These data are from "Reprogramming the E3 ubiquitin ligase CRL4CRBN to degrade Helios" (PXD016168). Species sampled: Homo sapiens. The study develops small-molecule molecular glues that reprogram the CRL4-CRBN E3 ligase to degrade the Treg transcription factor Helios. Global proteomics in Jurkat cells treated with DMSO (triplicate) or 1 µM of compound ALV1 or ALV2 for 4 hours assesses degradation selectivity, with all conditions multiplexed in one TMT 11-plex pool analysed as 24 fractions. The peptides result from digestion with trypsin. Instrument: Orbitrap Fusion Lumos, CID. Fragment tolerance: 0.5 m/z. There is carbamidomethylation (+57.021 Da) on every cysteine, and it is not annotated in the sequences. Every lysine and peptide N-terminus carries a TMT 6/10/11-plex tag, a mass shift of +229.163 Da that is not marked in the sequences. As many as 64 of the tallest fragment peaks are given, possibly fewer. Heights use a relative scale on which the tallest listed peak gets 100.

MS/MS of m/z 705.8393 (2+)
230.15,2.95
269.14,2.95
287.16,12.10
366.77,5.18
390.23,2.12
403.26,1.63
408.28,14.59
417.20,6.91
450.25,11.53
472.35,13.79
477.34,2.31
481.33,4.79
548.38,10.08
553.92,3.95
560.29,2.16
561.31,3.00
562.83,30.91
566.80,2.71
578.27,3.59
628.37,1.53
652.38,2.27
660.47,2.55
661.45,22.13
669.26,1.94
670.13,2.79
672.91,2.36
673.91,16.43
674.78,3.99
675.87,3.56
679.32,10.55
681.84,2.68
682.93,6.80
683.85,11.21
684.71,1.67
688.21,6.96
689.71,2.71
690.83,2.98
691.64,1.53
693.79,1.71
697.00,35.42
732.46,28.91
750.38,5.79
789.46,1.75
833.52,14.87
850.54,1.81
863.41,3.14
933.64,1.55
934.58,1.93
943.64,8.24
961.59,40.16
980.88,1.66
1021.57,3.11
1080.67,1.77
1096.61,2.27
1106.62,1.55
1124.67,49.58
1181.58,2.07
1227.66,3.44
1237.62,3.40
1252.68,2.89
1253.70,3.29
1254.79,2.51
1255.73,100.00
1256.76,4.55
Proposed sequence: CSALATQYMH
Match probability: 99%
Runners-up: none
PTMs: only the fixed ones
Calculated monoisotopic mass: 1409.6634 Da
Bonds covered: 9 of 9
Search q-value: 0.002
Source protein: MICOS complex subunit MIC19 (CHCHD3, Q9NX63)
Protein positions: 204-213
Organism: Homo sapiens
Specificity: one end was not made by the enzyme
What each peak is:
1255.73  b9+
1124.67  b8+
961.59  b7+
697.00  precursor-H2O++
732.46  b5+
661.45  b4+
833.52  b6+
287.16  y2+
450.25  y3+
679.32  y5+
548.38  b3+
943.64  b7-H2O+
750.38  y6+
1256.76  b9+ iso1
578.27  y4+
1227.66  a9+
1237.62  b9-H2O+
863.41  y7+
1021.57  y9+
561.31  y4-NH3+
269.14  y2-H2O+
477.34  b2+
1096.61  a8+
560.29  y4-H2O+
390.23  b1+
1106.62  b8-H2O+